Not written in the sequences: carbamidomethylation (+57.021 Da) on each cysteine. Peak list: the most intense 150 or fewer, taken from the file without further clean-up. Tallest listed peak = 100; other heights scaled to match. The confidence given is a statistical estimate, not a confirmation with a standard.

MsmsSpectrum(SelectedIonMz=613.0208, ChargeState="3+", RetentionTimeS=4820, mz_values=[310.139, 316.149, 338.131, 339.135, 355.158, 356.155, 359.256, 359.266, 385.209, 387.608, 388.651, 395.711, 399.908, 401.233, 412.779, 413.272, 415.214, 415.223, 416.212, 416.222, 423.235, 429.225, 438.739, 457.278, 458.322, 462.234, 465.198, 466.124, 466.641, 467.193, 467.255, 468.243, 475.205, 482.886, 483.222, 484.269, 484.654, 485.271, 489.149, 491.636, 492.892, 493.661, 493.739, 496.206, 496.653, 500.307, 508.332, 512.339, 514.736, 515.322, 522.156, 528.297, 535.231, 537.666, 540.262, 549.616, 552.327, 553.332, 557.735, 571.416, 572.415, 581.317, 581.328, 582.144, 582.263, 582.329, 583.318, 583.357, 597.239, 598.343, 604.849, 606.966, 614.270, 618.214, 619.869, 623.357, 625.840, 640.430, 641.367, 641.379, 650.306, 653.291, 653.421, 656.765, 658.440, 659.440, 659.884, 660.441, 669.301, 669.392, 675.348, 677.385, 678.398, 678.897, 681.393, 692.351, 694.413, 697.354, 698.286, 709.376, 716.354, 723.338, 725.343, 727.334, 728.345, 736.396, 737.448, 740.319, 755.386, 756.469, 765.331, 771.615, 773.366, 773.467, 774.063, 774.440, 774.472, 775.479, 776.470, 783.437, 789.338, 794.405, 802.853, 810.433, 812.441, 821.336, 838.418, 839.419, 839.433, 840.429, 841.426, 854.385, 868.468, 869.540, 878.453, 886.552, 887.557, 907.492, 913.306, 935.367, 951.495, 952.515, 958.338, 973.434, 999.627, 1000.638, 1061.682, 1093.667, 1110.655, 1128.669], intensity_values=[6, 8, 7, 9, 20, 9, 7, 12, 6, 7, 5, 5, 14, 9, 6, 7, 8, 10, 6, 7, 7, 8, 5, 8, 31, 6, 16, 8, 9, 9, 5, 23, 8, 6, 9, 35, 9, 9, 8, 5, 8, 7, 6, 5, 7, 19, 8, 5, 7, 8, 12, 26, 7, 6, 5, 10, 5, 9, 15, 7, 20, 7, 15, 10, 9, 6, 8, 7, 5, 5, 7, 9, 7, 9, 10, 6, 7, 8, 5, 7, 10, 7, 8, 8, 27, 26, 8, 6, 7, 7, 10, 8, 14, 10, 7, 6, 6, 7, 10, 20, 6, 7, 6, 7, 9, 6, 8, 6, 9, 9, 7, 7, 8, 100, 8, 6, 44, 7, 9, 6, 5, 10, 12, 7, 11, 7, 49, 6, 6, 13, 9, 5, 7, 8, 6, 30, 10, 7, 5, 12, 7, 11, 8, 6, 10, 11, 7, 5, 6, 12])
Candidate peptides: {"ILEQPQELLDSIVLVK": "confident, 99%"}
Formula: C84H145N19O26
Monoisotopic mass: 1836.0608 Da
Cleavages seen: 10 of 15
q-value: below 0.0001
Measured neutral mass: 1836.041 Da
Marked peaks: y3 (359.27); y4 (458.32); y5 (571.42); y6 (658.44); y7 (773.47); y8 (886.55); y9 (999.63); y10 (1128.67); y12++ (677.39); b4 (484.27); b5 (581.33); b6 (709.38); b7 (838.42); b8 (951.50); y6-H2O (640.43); y10-H2O (1110.66); y11-H2O++ (619.87); b6-NH3 (692.35); EQP internal (355.16); SIVL internal (413.27); DSIV internal (415.21); LLDS internal (429.23); PQELL internal (581.32); b4 isotope (485.27); b5 isotope (582.33); y7 isotope (774.47); y7 2nd isotope (775.48); b7 isotope (839.42); y8 isotope (887.56); y9 isotope (1000.64)

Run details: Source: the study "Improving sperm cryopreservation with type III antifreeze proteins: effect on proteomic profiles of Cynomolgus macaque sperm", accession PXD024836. Experimental condition: organism: Macaca fascicularis; material: sperm. Enzymatic digestion was performed using trypsin. Run on timsTOF Pro.